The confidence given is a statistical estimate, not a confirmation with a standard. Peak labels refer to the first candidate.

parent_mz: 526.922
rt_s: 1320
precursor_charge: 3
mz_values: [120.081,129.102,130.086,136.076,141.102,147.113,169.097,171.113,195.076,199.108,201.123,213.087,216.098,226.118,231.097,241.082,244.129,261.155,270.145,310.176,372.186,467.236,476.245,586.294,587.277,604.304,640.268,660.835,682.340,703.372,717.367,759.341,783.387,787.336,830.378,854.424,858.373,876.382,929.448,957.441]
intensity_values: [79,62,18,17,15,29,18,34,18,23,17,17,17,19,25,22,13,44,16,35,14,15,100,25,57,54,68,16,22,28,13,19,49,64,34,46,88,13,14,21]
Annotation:
m/z 147.113: y1
m/z 261.155: y2
m/z 476.245: y4
m/z 604.304: y5
m/z 703.372: y6
m/z 660.835: y11++
m/z 876.382: b7
m/z 129.102: y1-H2O
m/z 130.086: y1-NH3
m/z 244.129: y2-NH3
m/z 372.186: y3-NH3
m/z 586.294: y5-H2O
m/z 587.277: y5-NH3
m/z 241.082: b2-H2O
m/z 640.268: b5-H2O
m/z 787.336: b6-H2O
m/z 858.373: b7-H2O
m/z 957.441: b8-H2O
m/z 231.097: a2
m/z 171.113: internal AV
m/z 216.098: internal QS
m/z 120.081: imm(F)
Top candidate: EEQDRFAVQSQNK (very high)
PTMs: none
Explained intensity: 69%
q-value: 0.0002
From protein: Acetyl-CoA acetyltransferase 2 (ACAT2, A0A671V3K3)
Measured neutral mass: 1577.744 Da
Apparently also in the isolation window: TPATTAAEYK (2+), giving b2 199.108, b3 270.145, y2 310.176, y6 682.340, y7 783.387, y8 854.424

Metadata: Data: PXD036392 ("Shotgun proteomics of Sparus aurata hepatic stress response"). Material from Sparus aurata was analysed. Conditions of this sample: material: liver; trial: hypoxia; time: 48 h. Enzymatic digestion was performed using trypsin. Data acquired on Q Exactive.